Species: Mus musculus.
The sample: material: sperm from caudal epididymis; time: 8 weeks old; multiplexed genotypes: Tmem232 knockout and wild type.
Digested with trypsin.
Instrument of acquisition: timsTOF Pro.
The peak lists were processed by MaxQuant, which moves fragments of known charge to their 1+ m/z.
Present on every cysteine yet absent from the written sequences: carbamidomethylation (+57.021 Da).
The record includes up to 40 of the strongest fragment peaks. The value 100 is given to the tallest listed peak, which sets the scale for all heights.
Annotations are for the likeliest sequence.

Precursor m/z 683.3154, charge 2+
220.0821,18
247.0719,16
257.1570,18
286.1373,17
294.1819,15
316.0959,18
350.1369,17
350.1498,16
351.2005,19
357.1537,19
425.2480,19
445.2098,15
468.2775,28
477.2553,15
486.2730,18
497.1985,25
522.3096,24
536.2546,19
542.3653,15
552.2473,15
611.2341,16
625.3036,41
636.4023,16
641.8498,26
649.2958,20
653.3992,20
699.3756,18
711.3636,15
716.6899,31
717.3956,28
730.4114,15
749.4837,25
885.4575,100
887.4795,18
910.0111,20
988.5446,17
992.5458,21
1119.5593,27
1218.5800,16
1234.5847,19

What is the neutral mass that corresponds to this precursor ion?
1364.616 Da, the result of (m/z minus 1.00728) times 2.

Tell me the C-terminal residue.
K (lysine).

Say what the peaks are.
294.1819 y(2)+; 625.3036 y(5)+; 885.4575 y(7)+; 1119.5593 y(9)+; 1234.5847 y(10)+; 536.2546 y(4)-H2O+; 316.0959 b(3)-H2O+; 350.1369 internal-DSF; 445.2098 internal-LAEM

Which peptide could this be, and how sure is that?
MDSFFLAEMFK - 0.99

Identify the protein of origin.
ER degradation-enhancing alpha-mannosidase-like protein 3 (Edem3, Q2HXL6), residues 459 to 469.

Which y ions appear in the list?
y2, y5, y7, y9 and y10.

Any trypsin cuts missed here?
None present.